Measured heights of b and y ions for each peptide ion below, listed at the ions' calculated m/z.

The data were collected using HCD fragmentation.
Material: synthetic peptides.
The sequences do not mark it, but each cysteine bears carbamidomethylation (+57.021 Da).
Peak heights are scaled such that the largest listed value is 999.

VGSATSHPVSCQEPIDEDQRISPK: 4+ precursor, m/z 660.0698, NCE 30
  147.113[51] y1
  157.097[443] b2
  244.129[113] b3
  244.166[319] y2
  315.166[28] b4
  331.198[120] y3
  364.724[239] y6++
  369.182[28] b8++
  422.238[27] y7++
  433.230[84] y11+++
  444.282[20] y4
  486.759[144] y8++
  542.248[57] b11++
  544.273[99] y9++
  572.274[77] y14+++
  600.383[23] y5
  600.815[55] y10++
  606.277[17] b12++
  640.305[80] b7
  649.341[999] y11++
  666.658[97] y17+++
  712.344[93] y18+++
  713.862[99] y12++
  728.441[100] y6
  737.358[67] b8
  741.355[63] y19+++
  769.694[25] b21+++
  775.038[158] y20+++
  775.867[24] b15++
  777.892[44] y13++
  798.705[90] b22+++
  798.717[90] y21+++
  827.727[312] y22+++
  833.380[19] b16++
  836.426[35] b9
  843.468[34] y7
  846.734[734] y23+++
  857.907[44] y14++
  901.423[141] y15++
  923.458[21] b10
  950.957[46] y16++
  972.511[80] y8
  999.483[430] y17++
  1068.013[51] y18++
  1087.538[146] y9
  1111.529[36] y19++
  1200.622[25] y10
  1297.675[179] y11
  1426.717[21] y12

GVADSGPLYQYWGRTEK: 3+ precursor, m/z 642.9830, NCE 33
  147.113[96] y1
  157.097[842] b2
  228.134[153] b3
  276.155[40] y2
  343.161[42] b4
  377.203[50] y3
  430.193[29] b5
  533.304[53] y4
  534.267[31] y8++
  590.326[330] y5
  615.799[121] y9++
  672.341[59] y10++
  720.867[490] y11++
  749.378[390] y12++
  776.405[385] y6
  792.894[734] y13++
  850.407[460] y14++
  885.926[999] y15++
  939.468[471] y7
  1067.527[497] y8
  1230.590[341] y9
  1343.674[69] y10
  1440.727[53] y11

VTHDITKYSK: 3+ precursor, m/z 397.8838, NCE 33
  147.113[489] y1
  169.595[12] b3++
  199.108[74] y3++
  201.123[378] b2
  227.108[41] b4++
  234.145[999] y2
  263.155[27] y4++
  313.679[44] y5++
  334.174[14] b6++
  338.182[106] b3
  370.221[53] y6++
  397.208[903] y3
  427.735[55] y7++
  453.209[353] b4
  479.753[5] b8++
  496.264[959] y8++
  525.303[293] y4
  546.788[362] y9++
  566.293[70] b5
  626.351[374] y5
  667.341[19] b6
  739.435[215] y6
  795.436[5] b7
  854.462[597] y7
  991.521[10] y8

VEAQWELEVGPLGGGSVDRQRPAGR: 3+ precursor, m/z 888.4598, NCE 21
  229.118[345] b2
  300.155[299] b3
  420.749[814] y7++
  428.214[453] b4
  614.293[253] b5
  761.914[384] y15++
  790.424[999] y16++
  839.958[831] y17++
  856.420[239] b7
  904.480[861] y18++
  961.022[645] y19++
  985.463[352] b8
  1025.543[494] y20++
  1118.583[600] y21++
  1218.130[302] y23++

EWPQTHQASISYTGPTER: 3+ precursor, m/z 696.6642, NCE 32
  175.119[196] y1
  251.635[152] y4++
  280.145[22] y5++
  304.162[31] y2
  316.129[220] b2
  330.669[34] y6++
  412.201[33] y7++
  502.262[408] y4
  533.241[28] b9++
  559.283[986] y5
  660.331[916] y6
  723.852[32] y13++
  774.376[111] y14++
  823.394[572] y7
  886.932[911] y16++
  910.427[999] y8
  1023.511[160] y9
  1065.475[76] b9
  1110.543[232] y10
  1181.580[248] y11
  1309.638[134] y12